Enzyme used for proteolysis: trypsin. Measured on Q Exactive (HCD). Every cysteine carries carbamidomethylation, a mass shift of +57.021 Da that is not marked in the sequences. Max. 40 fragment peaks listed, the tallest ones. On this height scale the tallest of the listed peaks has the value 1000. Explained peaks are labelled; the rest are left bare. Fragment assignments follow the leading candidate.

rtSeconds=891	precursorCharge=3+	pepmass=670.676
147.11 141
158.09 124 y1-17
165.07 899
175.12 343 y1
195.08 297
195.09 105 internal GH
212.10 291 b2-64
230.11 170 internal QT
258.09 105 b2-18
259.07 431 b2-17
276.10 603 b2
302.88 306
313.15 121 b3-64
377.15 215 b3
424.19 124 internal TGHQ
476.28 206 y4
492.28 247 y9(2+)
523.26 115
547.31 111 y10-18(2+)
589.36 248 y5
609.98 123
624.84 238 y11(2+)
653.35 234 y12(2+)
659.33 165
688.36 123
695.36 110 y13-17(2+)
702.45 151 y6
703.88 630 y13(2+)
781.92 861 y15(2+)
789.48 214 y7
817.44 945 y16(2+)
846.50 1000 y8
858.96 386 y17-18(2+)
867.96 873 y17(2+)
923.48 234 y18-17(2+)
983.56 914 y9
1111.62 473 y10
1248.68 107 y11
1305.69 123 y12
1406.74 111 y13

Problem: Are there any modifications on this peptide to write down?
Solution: Yes. The peptide carries the following: oxidation on M1.

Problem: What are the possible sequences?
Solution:
- M(+15.99)QTAGVTGHQHGSILSTLR | 0.99